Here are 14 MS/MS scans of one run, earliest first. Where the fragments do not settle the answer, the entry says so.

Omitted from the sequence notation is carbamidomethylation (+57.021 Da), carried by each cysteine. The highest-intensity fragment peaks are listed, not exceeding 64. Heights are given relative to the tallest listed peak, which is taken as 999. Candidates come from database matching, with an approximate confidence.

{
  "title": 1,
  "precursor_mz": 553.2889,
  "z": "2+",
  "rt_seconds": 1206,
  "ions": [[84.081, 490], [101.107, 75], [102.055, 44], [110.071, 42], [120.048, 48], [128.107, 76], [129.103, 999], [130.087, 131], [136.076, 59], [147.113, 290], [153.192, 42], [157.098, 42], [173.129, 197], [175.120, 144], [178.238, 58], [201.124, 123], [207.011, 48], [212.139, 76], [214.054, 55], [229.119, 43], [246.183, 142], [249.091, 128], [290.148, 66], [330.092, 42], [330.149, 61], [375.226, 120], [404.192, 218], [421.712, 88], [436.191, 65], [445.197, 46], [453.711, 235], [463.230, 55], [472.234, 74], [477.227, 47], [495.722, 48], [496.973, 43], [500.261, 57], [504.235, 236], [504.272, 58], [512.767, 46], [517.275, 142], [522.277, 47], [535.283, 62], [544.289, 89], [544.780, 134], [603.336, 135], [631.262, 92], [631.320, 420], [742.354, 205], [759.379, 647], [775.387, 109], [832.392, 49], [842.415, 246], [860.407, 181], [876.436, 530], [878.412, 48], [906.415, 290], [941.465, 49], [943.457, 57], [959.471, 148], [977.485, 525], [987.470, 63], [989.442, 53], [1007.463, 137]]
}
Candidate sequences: no peptide assigned

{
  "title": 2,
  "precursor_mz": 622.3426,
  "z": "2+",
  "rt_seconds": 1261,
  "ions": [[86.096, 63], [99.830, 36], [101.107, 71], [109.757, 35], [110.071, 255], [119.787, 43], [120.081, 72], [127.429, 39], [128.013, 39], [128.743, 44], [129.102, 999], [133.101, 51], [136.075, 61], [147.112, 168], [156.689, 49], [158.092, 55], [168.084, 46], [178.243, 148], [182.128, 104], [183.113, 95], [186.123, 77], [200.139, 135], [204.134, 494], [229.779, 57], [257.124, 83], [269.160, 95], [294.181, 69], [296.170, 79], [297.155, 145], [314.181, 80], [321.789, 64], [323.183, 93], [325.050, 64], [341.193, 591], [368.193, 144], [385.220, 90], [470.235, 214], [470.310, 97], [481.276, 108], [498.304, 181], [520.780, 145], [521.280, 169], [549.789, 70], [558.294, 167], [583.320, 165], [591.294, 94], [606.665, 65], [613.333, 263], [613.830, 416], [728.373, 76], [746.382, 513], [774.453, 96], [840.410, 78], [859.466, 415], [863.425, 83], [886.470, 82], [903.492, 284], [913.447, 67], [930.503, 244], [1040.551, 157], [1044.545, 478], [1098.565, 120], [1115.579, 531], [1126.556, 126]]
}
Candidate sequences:
1) KANAIYLEHGK	confident
Calculated mass: 1242.6721 Da | Precursor error: -1.1 ppm | Intensity explained: 85% | Bonds covered: 10 of 10
Peak annotations: y_1 = 147.112 | y_2 = 204.134 | y_3 = 341.193 | y_4 = 470.235 | y_5 = 583.320 | y_6 = 746.382 | y_7 = 859.466 | y_8 = 930.503 | y_9 = 1044.545 | y_10 = 1115.579 | y_10²⁺ = 558.294 | b_2 = 200.139 | b_3 = 314.181 | b_4 = 385.220 | b_5 = 498.304 | b_7 = 774.453 | b_8 = 903.492 | b_9 = 1040.551 | b_9²⁺ = 520.780 | y_1-H2O = 129.102 | y_2-H2O = 186.123 | y_3-H2O = 323.183 | y_6-H2O = 728.373 | y_10-NH3 = 1098.565 | b_2-H2O = 182.128 | b_2-NH3 = 183.113 | b_3-H2O = 296.170 | b_3-NH3 = 297.155 | b_4-NH3 = 368.193 | b_5-NH3 = 481.276 | b_8-NH3 = 886.470 | a_1 = 101.107 | a_5 = 470.310 | p-H2O²⁺ = 613.333 | p-NH3²⁺ = 613.830 | int ANA = 257.124 | L/I immonium = 86.096 | H immonium = 110.071 | Y immonium = 136.075 | b_9²⁺ M+1 = 521.280

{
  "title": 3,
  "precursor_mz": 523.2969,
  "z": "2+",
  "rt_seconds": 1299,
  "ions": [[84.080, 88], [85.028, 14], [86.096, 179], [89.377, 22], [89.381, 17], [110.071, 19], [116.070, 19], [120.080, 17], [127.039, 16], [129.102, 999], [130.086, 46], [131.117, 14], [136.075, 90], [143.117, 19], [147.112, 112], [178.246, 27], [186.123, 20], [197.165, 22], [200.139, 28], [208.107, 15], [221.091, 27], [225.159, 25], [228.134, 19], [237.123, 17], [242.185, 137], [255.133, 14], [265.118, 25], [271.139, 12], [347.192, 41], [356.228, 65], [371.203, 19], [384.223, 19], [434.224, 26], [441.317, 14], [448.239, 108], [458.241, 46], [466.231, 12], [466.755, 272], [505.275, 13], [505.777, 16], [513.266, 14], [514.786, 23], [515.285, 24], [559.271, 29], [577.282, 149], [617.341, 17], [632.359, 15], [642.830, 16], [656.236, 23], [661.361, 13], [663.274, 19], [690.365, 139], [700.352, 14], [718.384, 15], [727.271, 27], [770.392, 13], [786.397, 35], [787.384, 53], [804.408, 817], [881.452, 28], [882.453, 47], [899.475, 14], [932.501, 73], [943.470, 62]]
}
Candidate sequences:
1) LKNIETGE[Methyl]K	fairly confident
Calculated mass: 1044.5815 Da | Precursor error: -2.2 ppm | Intensity explained: 81% | Bonds covered: 7 of 8
Peak annotations: y_1 = 147.112 | y_3 = 347.192 | y_4 = 448.239 | y_5 = 577.282 | y_6 = 690.365 | y_7 = 804.408 | y_8 = 932.501 | y_8²⁺ = 466.755 | b_2 = 242.185 | b_3 = 356.228 | b_8 = 899.475 | y_1-H2O = 129.102 | y_1-NH3 = 130.086 | y_5-H2O = 559.271 | y_7-H2O = 786.397 | y_7-NH3 = 787.384 | y_8-NH3²⁺ = 458.241 | b_2-NH3 = 225.159 | b_8-NH3 = 882.453 | p-NH3²⁺ = 514.786 | int NI-CO = 200.139 | int NI = 228.134 | K-NH3 immonium = 84.080 | L/I immonium = 86.096 | p-NH3²⁺ M+1 = 515.285

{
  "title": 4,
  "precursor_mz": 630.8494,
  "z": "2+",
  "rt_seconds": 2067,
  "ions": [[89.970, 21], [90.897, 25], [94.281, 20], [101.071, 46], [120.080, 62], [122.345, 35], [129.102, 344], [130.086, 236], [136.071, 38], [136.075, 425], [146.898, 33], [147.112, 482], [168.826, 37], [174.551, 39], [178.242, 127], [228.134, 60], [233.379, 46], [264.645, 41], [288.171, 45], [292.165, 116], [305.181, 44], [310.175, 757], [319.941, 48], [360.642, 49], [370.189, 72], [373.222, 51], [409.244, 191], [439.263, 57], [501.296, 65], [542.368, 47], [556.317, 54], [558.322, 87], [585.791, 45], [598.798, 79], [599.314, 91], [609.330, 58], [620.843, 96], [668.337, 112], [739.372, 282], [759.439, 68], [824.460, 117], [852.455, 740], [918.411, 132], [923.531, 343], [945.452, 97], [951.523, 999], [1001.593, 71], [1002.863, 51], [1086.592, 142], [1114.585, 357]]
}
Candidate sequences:
1) [Delta:H(2)C(2)]-NREIEAIVYK	tentative
Peak annotations: y_1 = 147.112 | y_2 = 310.175 | y_3 = 409.244 | b_5 = 668.337 | b_6 = 739.372 | b_6²⁺ = 370.189 | b_7 = 852.455 | b_8 = 951.523 | b_9 = 1114.585 | y_1-H2O = 129.102 | y_1-NH3 = 130.086 | y_2-H2O = 292.165 | a_7 = 824.460 | a_8 = 923.531 | a_9 = 1086.592 | Y immonium = 136.075

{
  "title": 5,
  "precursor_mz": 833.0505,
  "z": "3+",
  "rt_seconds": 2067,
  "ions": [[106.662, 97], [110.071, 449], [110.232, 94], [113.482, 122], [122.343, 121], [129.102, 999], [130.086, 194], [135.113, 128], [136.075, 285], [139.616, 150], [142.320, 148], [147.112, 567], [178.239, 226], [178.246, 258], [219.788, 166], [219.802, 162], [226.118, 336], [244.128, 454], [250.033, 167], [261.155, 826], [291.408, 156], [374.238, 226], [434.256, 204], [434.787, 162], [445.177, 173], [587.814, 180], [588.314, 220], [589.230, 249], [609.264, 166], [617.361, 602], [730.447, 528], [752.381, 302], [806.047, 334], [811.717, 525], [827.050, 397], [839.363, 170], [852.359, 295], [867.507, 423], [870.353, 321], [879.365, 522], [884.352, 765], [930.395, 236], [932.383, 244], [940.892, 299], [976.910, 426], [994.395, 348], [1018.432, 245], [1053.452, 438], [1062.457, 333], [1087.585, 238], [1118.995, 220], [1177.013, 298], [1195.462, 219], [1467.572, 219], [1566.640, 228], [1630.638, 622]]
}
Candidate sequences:
1) [Carbamyl]-MGYDRDVNGGSGASGYHIATALNK	doubtful
Peak annotations: y_1 = 147.112 | y_2 = 261.155 | y_3 = 374.238 | y_6 = 617.361 | y_7 = 730.447 | y_8 = 867.507 | y_8²⁺ = 434.256 | y_10 = 1087.585 | y_11²⁺ = 587.814 | y_16²⁺ = 752.381 | b_8 = 994.395 | b_11 = 1195.462 | b_15 = 1467.572 | b_16 = 1630.638 | b_17²⁺ = 884.352 | b_18²⁺ = 940.892 | b_21²⁺ = 1062.457 | b_22²⁺ = 1118.995 | y_1-H2O = 129.102 | y_1-NH3 = 130.086 | y_2-NH3 = 244.128 | b_11-H2O²⁺ = 589.230 | b_18-NH3²⁺ = 932.383 | b_20-NH3²⁺ = 1018.432 | b_21-H2O²⁺ = 1053.452 | p-H2O³⁺ = 827.050 | int SGYH = 445.177 | H immonium = 110.071 | Y immonium = 136.075 | y_11²⁺ M+1 = 588.314

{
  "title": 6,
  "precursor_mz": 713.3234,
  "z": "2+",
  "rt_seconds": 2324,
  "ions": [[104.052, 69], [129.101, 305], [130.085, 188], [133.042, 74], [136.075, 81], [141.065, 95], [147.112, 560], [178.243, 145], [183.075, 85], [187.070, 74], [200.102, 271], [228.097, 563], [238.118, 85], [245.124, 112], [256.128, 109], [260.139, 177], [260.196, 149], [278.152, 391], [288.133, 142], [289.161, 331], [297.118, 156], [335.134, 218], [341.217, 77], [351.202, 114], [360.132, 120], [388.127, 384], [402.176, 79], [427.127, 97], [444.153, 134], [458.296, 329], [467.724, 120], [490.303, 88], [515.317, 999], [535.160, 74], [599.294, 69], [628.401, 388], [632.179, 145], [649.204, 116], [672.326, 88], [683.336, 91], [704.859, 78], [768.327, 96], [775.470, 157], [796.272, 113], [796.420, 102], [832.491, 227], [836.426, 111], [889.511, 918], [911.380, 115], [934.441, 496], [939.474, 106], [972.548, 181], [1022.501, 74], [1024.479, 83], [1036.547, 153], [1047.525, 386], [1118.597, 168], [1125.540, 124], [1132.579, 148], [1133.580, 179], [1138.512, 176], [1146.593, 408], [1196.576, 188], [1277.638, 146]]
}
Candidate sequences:
1) TWNLE[Methyl]YNSDNR	tentative
Peak annotations: y_2 = 289.161 | y_6 = 768.327 | y_7 = 911.380 | y_8 = 1024.479 | y_9 = 1138.512 | b_2 = 288.133 | b_3 = 402.176 | a_2 = 260.139 | Y immonium = 136.075

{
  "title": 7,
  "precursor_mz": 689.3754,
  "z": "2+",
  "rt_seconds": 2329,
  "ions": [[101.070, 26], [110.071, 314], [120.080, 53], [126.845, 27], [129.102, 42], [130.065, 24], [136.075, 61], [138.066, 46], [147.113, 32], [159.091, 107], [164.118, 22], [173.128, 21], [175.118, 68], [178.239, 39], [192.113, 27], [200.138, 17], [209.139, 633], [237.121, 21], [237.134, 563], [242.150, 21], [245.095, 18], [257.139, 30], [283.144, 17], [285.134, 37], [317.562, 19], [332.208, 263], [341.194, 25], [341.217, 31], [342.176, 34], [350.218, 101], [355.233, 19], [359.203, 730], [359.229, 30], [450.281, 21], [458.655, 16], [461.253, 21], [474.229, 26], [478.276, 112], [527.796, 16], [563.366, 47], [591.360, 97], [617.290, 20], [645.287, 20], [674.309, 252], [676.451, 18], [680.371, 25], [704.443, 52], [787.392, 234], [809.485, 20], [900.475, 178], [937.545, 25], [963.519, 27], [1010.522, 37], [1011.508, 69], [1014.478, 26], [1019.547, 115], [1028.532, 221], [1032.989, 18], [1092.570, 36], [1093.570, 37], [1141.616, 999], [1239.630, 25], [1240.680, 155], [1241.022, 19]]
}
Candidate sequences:
1) HVLQLLGE[Methyl]DPSR	fairly confident
Calculated mass: 1376.7412 Da | Precursor error: -3.6 ppm | Intensity explained: 85% | Bonds covered: 10 of 11 | Protein: GTP cyclohydrolase 1 (folE, A0A246EUP5) | Residues: 20-31
Peak annotations: y_1 = 175.118 | y_3 = 359.203 | y_4 = 474.229 | y_5 = 617.290 | y_6 = 674.309 | y_7 = 787.392 | y_8 = 900.475 | y_9 = 1028.532 | y_10 = 1141.616 | y_11 = 1240.680 | b_2 = 237.134 | b_3 = 350.218 | b_4 = 478.276 | b_5 = 591.360 | b_6 = 704.443 | b_9 = 1019.547 | y_3-H2O = 341.194 | y_3-NH3 = 342.176 | y_9-H2O = 1010.522 | y_9-NH3 = 1011.508 | b_3-H2O = 332.208 | b_4-NH3 = 461.253 | a_2 = 209.139 | a_4 = 450.281 | a_5 = 563.366 | a_6 = 676.451 | p-H2O²⁺ = 680.371 | int LQ = 242.150 | int VLQ = 341.217 | int LQL = 355.233 | Q immonium = 101.070 | H immonium = 110.071

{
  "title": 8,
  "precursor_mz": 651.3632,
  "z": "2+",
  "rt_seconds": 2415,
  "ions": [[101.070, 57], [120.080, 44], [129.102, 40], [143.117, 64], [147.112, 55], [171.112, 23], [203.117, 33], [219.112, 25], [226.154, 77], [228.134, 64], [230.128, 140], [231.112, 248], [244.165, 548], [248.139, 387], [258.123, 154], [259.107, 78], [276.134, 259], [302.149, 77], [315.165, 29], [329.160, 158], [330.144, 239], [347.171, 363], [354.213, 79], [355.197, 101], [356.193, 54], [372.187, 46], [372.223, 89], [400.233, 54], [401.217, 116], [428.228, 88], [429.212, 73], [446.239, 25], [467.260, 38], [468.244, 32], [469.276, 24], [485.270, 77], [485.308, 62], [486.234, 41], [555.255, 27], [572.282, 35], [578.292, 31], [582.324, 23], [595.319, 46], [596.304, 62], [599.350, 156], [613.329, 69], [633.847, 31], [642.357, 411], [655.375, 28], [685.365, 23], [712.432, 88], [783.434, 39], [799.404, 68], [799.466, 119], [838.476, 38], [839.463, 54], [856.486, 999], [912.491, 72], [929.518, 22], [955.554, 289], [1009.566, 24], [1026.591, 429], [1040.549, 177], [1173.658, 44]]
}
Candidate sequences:
1) QFAVGSINLQPK	confident
Calculated mass: 1300.7139 Da | Precursor error: -1.6 ppm | Intensity explained: 85% | Bonds covered: 11 of 11
Peak annotations: y_1 = 147.112 | y_2 = 244.165 | y_3 = 372.223 | y_4 = 485.308 | y_5 = 599.350 | y_6 = 712.432 | y_7 = 799.466 | y_7²⁺ = 400.233 | y_8 = 856.486 | y_9 = 955.554 | y_10 = 1026.591 | y_11 = 1173.658 | b_2 = 276.134 | b_3 = 347.171 | b_4 = 446.239 | y_1-H2O = 129.102 | y_2-H2O = 226.154 | y_3-H2O = 354.213 | y_3-NH3 = 355.197 | y_5-NH3 = 582.324 | y_8-H2O = 838.476 | y_8-NH3 = 839.463 | y_9-H2O²⁺ = 469.276 | y_10-NH3 = 1009.566 | b_2-H2O = 258.123 | b_2-NH3 = 259.107 | b_3-H2O = 329.160 | b_3-NH3 = 330.144 | b_4-H2O = 428.228 | b_4-NH3 = 429.212 | b_5-NH3 = 486.234 | b_6-H2O = 572.282 | b_7-H2O = 685.365 | b_8-H2O = 799.404 | b_9-H2O = 912.491 | b_10-H2O = 1040.549 | a_1 = 101.070 | a_2 = 248.139 | p-H2O²⁺ = 642.357 | int AV-CO = 143.117 | int AV = 171.112 | int FA = 219.112 | int IN = 228.134 | int SIN = 315.165 | int NLQ = 356.193 | int GSIN = 372.187 | F immonium = 120.080

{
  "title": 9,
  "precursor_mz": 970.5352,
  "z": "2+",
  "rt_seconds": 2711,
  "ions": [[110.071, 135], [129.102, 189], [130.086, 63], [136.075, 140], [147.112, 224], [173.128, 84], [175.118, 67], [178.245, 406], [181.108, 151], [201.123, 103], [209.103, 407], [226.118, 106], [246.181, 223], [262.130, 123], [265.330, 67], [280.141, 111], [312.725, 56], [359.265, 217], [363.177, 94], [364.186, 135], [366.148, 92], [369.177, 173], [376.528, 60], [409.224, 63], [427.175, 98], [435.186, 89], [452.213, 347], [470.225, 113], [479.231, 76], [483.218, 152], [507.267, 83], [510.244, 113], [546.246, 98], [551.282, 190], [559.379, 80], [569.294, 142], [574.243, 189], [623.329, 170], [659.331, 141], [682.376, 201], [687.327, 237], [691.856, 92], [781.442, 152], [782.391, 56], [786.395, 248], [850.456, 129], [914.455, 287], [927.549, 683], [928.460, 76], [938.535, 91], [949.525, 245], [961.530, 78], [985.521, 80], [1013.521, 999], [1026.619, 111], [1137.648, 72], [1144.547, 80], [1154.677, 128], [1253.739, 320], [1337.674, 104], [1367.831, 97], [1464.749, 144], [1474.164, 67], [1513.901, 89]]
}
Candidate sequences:
1) HAAM[Oxidation]FIVQVPGAE[Methyl]TVIVK	fairly confident
Calculated mass: 1939.0601 Da | Precursor error: -2.2 ppm | Intensity explained: 73% | Bonds covered: 12 of 17
Peak annotations: y_1 = 147.112 | y_2 = 246.181 | y_3 = 359.265 | y_5 = 559.379 | y_9 = 927.549 | y_10 = 1026.619 | y_11 = 1154.677 | y_12 = 1253.739 | y_14 = 1513.901 | b_2 = 209.103 | b_3 = 280.141 | b_4 = 427.175 | b_5 = 574.243 | b_6 = 687.327 | b_7 = 786.395 | b_8 = 914.455 | b_9 = 1013.521 | b_9²⁺ = 507.267 | y_1-H2O = 129.102 | y_1-NH3 = 130.086 | y_11-NH3 = 1137.648 | b_3-H2O = 262.130 | b_4-CH4SO = 363.177 | b_5-CH4SO = 510.244 | b_6-CH4SO = 623.329 | b_8-CH4SO = 850.456 | b_9-CH4SO = 949.525 | a_2 = 181.108 | a_5 = 546.246 | a_6 = 659.331 | a_9 = 985.521 | p-CH4SO²⁺ = 938.535 | p-H2O²⁺ = 961.530 | int TV-CO = 173.128 | int TV = 201.123 | int PGA = 226.118 | int AM[Oxidation]F = 366.148 | int PGAE[Methyl] = 369.177 | int PGAE[Methyl]T = 470.225 | int AM[Oxidation]FI = 479.231 | int PGAE[Methyl]TV = 569.294 | H immonium = 110.071

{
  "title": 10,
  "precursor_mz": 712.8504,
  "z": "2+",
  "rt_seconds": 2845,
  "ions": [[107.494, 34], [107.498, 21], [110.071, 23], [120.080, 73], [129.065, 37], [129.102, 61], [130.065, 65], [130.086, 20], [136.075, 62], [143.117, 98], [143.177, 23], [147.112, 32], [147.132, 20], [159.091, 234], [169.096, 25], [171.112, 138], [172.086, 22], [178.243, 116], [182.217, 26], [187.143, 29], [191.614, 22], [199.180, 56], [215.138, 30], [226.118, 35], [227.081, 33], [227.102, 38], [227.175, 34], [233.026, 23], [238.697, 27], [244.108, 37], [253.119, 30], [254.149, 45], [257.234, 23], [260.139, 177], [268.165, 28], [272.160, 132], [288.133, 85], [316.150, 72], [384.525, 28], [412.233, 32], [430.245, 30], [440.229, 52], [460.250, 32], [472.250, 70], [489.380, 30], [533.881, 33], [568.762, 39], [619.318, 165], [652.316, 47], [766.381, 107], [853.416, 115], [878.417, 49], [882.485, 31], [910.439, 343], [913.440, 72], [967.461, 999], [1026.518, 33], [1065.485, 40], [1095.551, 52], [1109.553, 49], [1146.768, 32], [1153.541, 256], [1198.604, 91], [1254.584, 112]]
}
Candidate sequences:
1) GLTWGGSFFRPEA	confident
Calculated mass: 1423.6884 Da | Precursor error: -1.5 ppm | Intensity explained: 70% | Bonds covered: 9 of 12
Peak annotations: y_3 = 316.150 | y_4 = 472.250 | y_5 = 619.318 | y_6 = 766.381 | y_7 = 853.416 | y_8 = 910.439 | y_9 = 967.461 | y_10 = 1153.541 | y_11 = 1254.584 | b_2 = 171.112 | b_3 = 272.160 | b_10 = 1109.553 | y_10-NH3²⁺ = 568.762 | b_3-H2O = 254.149 | b_4-H2O = 440.229 | a_2 = 143.117 | int LT-CO = 187.143 | int LT = 215.138 | int PE = 227.102 | int WG = 244.108 | int TW-CO = 260.139 | int TW = 288.133 | F immonium = 120.080 | W immonium = 159.091

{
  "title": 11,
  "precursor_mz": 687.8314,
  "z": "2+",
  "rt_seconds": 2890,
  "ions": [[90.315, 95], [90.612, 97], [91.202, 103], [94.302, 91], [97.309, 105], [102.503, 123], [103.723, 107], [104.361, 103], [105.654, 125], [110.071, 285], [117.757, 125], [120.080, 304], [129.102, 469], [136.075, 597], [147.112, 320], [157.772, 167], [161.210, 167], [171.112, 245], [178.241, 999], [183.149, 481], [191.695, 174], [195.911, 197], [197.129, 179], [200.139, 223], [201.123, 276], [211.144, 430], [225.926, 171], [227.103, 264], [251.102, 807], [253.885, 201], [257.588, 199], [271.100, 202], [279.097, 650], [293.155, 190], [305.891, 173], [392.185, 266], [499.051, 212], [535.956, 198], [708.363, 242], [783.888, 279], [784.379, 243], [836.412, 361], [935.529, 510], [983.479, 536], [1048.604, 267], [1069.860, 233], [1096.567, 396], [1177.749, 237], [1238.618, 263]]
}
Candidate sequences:
1) DYLFQE[Methyl]TGPYK	fairly confident
Calculated mass: 1373.6503 Da | Precursor error: -1.5 ppm | Intensity explained: 36% | Bonds covered: 5 of 10
Peak annotations: y_1 = 147.112 | y_6 = 708.363 | y_7 = 836.412 | y_8 = 983.479 | y_9 = 1096.567 | b_2 = 279.097 | b_3 = 392.185 | y_1-H2O = 129.102 | a_2 = 251.102 | F immonium = 120.080 | Y immonium = 136.075

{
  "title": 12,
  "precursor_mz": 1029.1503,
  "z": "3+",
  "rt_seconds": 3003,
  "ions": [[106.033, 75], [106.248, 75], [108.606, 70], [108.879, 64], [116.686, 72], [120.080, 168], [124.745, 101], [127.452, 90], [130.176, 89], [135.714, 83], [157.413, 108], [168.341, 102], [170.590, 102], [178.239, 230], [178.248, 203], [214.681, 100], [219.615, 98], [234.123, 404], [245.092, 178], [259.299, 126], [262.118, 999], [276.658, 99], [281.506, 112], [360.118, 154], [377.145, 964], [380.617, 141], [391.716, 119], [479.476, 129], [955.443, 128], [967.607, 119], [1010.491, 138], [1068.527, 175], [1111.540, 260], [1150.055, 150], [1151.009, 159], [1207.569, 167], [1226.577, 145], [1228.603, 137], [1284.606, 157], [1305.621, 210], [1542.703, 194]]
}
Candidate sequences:
1) NFDVPTDLDYLHITTNN[Deamidated]TIYGTEYHK	leaning
2) NFDVPTDLDYLHITTN[Deamidated]NTIYGTEYHK	doubtful
The site of the modification is ambiguous.
Protein: Phosphoserine aminotransferase (serC, A0A2D3L5L3) | Residues: 130-155
Peak annotations for the first candidate: y_8 = 1010.491 | y_9 = 1111.540 | y_10 = 1226.577 | y_13 = 1542.703 | y_22²⁺ = 1305.621 | b_2 = 262.118 | b_3 = 377.145 | b_2-NH3 = 245.092 | b_3-NH3 = 360.118 | a_2 = 234.123 | F immonium = 120.080

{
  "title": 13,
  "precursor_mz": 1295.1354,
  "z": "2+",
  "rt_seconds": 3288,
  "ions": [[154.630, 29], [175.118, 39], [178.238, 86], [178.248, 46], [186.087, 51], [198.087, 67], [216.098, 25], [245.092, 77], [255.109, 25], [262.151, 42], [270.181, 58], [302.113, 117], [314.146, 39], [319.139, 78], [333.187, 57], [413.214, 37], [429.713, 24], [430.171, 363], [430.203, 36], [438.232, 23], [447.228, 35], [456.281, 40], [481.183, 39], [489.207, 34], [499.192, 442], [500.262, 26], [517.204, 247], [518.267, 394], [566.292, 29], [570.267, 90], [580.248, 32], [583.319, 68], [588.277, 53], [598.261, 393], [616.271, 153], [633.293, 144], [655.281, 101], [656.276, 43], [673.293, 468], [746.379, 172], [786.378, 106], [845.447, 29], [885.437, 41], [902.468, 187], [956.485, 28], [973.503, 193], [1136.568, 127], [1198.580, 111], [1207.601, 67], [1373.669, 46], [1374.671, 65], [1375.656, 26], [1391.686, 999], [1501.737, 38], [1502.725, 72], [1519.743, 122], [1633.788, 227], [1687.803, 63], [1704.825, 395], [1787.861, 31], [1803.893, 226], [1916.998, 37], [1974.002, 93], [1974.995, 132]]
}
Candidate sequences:
1) FN[Ammonia-loss]GQSVGIVANQPSAYAGVLDANASR	tentative
2) FNGQ[Ammonia-loss]SVGIVANQPSAYAGVLDANASR	doubtful
The site of the modification is ambiguous.
Peak annotations for the first candidate: y_1 = 175.118 | y_2 = 262.151 | y_3 = 333.187 | y_4 = 447.228 | y_5 = 518.267 | y_6 = 633.293 | y_7 = 746.379 | y_8 = 845.447 | y_9 = 902.468 | y_10 = 973.503 | y_11 = 1136.568 | y_12 = 1207.601 | y_14 = 1391.686 | y_15 = 1519.743 | y_16 = 1633.788 | y_17 = 1704.825 | y_18 = 1803.893 | y_20 = 1974.002 | b_2 = 245.092 | b_3 = 302.113 | b_4 = 430.171 | b_5 = 517.204 | b_6 = 616.271 | b_7 = 673.293 | b_8 = 786.378 | b_9 = 885.437 | b_10 = 956.485 | b_12 = 1198.580 | b_17 = 1687.803 | y_4-NH3 = 430.203 | y_14-H2O = 1373.669 | y_14-NH3 = 1374.671 | y_15-H2O = 1501.737 | y_15-NH3 = 1502.725 | b_5-H2O = 499.192 | b_6-H2O = 598.261 | b_7-H2O = 655.281 | a_5 = 489.207 | a_6 = 588.277 | int GQ = 186.087 | int QS-H2O = 198.087 | int QS = 216.098 | int VGI = 270.181 | int ANQ = 314.146 | int VANQ = 413.214 | y_20 M+1 = 1974.995

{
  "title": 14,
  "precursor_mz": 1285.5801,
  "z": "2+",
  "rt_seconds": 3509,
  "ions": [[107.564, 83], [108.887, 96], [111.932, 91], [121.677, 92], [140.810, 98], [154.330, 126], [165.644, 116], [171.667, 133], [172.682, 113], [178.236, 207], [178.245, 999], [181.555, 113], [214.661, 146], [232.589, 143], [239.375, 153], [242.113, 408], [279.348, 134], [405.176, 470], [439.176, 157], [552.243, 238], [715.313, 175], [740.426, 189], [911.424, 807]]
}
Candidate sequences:
1) [Delta:H(2)C(2)]-SQYFYIDNDM[Oxidation]INIPFNYQDK	tentative
Peak annotations: y_7 = 911.424 | b_2 = 242.113 | b_3 = 405.176 | b_4 = 552.243 | b_5 = 715.313

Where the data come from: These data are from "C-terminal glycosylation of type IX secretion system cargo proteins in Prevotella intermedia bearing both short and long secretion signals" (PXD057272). organism=Prevotella intermedia ATCC 25611 = DSM 20706. Conditions of this sample: strain: ATCC 25611; medium: brain-heart infusion and tryptic soy broth with hemin, vitamin K and cysteine; time: 24 h growth. The protein sample was treated with trypsin for digestion. Recorded with HCD fragmentation (instrument: Orbitrap Fusion Lumos).